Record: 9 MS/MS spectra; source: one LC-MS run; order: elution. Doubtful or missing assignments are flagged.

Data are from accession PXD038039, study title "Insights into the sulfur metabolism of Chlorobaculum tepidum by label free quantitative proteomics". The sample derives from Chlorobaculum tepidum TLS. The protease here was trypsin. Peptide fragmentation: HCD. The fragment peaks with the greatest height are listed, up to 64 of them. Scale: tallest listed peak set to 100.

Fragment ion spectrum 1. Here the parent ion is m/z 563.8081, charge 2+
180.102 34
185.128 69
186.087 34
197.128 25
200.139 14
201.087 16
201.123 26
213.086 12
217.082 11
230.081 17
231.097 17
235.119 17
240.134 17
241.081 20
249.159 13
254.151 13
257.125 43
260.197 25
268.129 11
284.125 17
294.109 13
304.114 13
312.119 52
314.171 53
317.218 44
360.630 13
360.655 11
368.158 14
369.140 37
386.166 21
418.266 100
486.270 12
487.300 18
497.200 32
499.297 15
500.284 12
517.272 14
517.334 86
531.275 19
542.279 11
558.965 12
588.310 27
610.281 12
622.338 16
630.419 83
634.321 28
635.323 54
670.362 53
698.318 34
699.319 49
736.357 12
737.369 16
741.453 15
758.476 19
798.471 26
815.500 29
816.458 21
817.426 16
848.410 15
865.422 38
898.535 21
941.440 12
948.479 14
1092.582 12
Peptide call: (pyro)-EEAGQIVTGLK
Match confidence: medium, 75%
Annotation:
260.197 → y2
317.218 → y3
418.266 → y4
517.334 → y5
630.419 → y6
758.476 → y7
815.500 → y8
241.081 → b2
312.119 → b3
369.140 → b4
497.200 → b5
610.281 → b6
741.453 → y7-NH3
798.471 → y8-NH3
294.109 → b3-H2O
213.086 → a2
284.125 → a3
257.125 → AGQ internal
386.166 → EAGQ internal

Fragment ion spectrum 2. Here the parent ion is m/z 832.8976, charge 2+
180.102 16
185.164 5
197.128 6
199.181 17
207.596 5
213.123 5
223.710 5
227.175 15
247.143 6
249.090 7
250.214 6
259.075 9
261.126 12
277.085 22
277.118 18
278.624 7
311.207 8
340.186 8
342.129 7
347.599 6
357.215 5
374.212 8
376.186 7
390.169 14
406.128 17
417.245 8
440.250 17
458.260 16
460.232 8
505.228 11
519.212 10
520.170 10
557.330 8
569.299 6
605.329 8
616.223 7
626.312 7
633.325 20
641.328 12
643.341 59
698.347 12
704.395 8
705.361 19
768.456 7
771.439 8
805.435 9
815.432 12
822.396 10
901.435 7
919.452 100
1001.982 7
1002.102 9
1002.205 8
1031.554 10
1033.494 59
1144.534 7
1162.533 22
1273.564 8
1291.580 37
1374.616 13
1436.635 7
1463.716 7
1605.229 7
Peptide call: ILM(ox)EENP(ox)YPELER
Match confidence: low, 60%
Annotation:
417.245 → y3
643.341 → y5
919.452 → y7
460.232 → y7²⁺
1033.494 → y8
1162.533 → y9
1291.580 → y10
227.175 → b2
374.212 → b3
626.312 → y5-NH3
901.435 → y7-H2O
1144.534 → y9-H2O
1273.564 → y10-H2O
1374.616 → y11-CH4SO
199.181 → a2
249.090 → M(ox)E-CO internal
259.075 → M(ox)E-H2O internal
261.126 → LM(ox) internal
277.085 → M(ox)E internal
277.118 → P(ox)Y internal
340.186 → PEL internal
390.169 → LM(ox)E internal
406.128 → M(ox)EE internal
519.212 → LM(ox)EE internal
520.170 → M(ox)EEN internal

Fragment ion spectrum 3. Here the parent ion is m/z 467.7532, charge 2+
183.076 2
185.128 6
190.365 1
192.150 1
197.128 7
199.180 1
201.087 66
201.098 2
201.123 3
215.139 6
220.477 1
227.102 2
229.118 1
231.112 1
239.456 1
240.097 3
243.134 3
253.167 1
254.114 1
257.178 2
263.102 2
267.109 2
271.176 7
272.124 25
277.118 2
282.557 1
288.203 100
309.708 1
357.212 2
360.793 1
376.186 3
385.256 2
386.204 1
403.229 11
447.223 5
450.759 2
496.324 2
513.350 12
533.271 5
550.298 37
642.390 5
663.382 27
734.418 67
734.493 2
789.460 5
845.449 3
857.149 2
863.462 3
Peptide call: AEAIFDLR
Match confidence: high, 99%
Annotation:
288.203 → y2
403.229 → y3
550.298 → y4
663.382 → y5
734.418 → y6
863.462 → y7
201.087 → b2
272.124 → b3
271.176 → y2-NH3
386.204 → y3-NH3
533.271 → y4-NH3
845.449 → y7-H2O
183.076 → b2-H2O
254.114 → b3-H2O
185.128 → AI internal
201.123 → DL-CO internal
229.118 → DL internal
263.102 → FD internal
376.186 → IFD internal
447.223 → AIFD internal

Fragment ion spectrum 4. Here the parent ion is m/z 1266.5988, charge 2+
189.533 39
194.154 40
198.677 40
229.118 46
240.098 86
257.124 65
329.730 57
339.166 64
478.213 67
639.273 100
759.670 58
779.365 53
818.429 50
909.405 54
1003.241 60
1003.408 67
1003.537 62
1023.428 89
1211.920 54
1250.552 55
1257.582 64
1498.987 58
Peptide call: QQVENGAQVIDVNLDEGMLDSEK picked at isotope +1
Match confidence: low, 50%
Next best: QQVEN(deam)GAQVIDVNLDEGMLDSEK - very low, 5%
The 1 Da shift has two readings: isotope or deamidation.
Annotation for the leading candidate:
478.213 → y4
779.365 → y7
1023.428 → y9
1250.552 → y11
257.124 → b2
240.098 → b2-NH3
339.166 → b3-NH3
639.273 → b6-NH3
1257.582 → precursor-NH3²⁺
229.118 → VE internal

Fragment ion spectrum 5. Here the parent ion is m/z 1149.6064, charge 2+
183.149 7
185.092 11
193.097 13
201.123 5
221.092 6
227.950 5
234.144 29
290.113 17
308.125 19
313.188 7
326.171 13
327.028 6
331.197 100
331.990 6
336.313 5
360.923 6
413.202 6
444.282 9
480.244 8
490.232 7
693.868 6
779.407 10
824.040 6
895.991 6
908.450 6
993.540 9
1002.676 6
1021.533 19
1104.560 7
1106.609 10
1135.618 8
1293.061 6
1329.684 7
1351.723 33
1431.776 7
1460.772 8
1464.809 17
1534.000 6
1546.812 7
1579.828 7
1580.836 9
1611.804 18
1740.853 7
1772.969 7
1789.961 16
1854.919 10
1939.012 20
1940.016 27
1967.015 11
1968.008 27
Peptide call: GYSLSPLDIPERPADELLPSK picked at isotope +1
Match confidence: high, 99%
Annotation:
234.144 → y2
331.197 → y3
444.282 → y4
1351.723 → y12
1464.809 → y13
1579.828 → y14
1789.961 → y16
221.092 → b2
308.125 → b3
1611.804 → b15
1740.853 → b16
1967.015 → b18
313.188 → y3-H2O
290.113 → b3-H2O
490.232 → b5-H2O
193.097 → a2
1939.012 → a18
185.092 → SP internal
201.123 → SL internal
326.171 → PLD internal
413.202 → SPLD internal
1580.836 → y14 M+1
1940.016 → a18 M+1
1968.008 → b18 M+1

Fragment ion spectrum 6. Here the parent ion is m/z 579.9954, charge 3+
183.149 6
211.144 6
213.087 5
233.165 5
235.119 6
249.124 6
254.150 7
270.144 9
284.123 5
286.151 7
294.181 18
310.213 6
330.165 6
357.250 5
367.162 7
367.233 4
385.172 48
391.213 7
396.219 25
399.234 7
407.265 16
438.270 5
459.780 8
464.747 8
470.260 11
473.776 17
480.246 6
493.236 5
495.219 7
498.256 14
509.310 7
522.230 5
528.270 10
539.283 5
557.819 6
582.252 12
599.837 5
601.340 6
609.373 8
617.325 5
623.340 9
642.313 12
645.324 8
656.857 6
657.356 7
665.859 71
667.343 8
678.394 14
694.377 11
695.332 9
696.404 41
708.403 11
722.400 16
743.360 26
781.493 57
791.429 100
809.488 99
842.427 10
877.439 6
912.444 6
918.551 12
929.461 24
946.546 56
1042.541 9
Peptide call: ERLPLSIHPATDLFK picked at isotope +1
Match confidence: high, 99%
Annotation:
294.181 → y2
407.265 → y3
623.340 → y5
694.377 → y6
791.429 → y7
396.219 → y7²⁺
464.747 → y8²⁺
286.151 → b2
399.234 → b3
609.373 → b5
696.404 → b6
809.488 → b7
946.546 → b8
473.776 → b8²⁺
557.819 → b10²⁺
665.859 → b12²⁺
722.400 → b13²⁺
678.394 → b6-H2O
599.837 → b11-NH3²⁺
656.857 → b12-H2O²⁺
781.493 → a7
918.551 → a8
183.149 → LP-CO internal
211.144 → LP internal
235.119 → HP internal
270.144 → PAT internal
330.165 → TDL internal
385.172 → PATD internal
498.256 → PATDL internal
645.324 → PATDLF internal
657.356 → b12-H2O²⁺ M+1

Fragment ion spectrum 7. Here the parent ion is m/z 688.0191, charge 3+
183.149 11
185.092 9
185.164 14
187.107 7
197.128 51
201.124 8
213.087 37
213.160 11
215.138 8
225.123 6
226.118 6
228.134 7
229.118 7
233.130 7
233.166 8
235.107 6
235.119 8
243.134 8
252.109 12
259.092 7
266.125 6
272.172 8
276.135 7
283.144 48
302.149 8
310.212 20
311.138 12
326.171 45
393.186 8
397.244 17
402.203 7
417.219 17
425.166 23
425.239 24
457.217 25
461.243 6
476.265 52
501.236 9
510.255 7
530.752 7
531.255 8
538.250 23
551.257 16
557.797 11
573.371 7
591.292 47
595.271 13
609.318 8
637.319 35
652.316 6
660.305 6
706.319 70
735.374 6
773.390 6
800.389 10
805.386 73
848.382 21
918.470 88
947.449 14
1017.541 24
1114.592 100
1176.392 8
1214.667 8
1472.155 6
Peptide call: YFPDPDLVPVLVDDGMIR picked at isotope +1
Match confidence: high, 99%
Annotation:
476.265 → y4
591.292 → y5
706.319 → y6
805.386 → y7
918.470 → y8
1017.541 → y9
1114.592 → y10
557.797 → y10²⁺
311.138 → b2
848.382 → b7
947.449 → b8
283.144 → a2
185.092 → PD-CO internal
185.164 → LV-CO internal
197.128 → VP internal
201.124 → DL-CO internal
213.087 → PD internal
213.160 → LV internal
229.118 → DL internal
310.212 → LVP internal
326.171 → PDL internal
425.166 → PDPD internal
425.239 → PDLV internal
538.250 → PDPDL internal
637.319 → PDPDLV internal

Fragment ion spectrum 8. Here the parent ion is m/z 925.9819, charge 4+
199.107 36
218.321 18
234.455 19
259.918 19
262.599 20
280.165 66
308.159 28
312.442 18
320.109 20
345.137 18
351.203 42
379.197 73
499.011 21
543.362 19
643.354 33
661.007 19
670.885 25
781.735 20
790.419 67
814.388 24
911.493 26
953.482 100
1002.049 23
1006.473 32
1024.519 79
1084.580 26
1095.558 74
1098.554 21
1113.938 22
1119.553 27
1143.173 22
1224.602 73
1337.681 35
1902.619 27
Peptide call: EPVAIGGVMGGLHSAVTDKTTDILLEAAYFNPASVR picked at isotope +1
Match confidence: low, 60%
Annotation:
643.354 → y6
790.419 → y7
953.482 → y8
1024.519 → y9
1095.558 → y10
1224.602 → y11
1337.681 → y12
308.159 → b3-H2O
379.197 → b4-H2O
199.107 → a2

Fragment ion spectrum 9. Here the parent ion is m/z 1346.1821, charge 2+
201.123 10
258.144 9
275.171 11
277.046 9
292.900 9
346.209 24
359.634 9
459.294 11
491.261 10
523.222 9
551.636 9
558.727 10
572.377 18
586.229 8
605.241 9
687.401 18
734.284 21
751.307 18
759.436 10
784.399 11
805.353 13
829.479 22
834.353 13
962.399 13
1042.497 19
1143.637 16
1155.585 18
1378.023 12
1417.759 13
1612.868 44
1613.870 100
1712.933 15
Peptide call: VFEM(ox)NNVEVPVSWSQVAADILAQK picked at isotope +1
Match confidence: fairly high, 90%
Annotation:
275.171 → y2
346.209 → y3
459.294 → y4
572.377 → y5
687.401 → y6
829.479 → y8
1143.637 → y11
1612.868 → y15
523.222 → b4
751.307 → b6
258.144 → y2-NH3
734.284 → b6-NH3
962.399 → b8-NH3
1613.870 → y15 M+1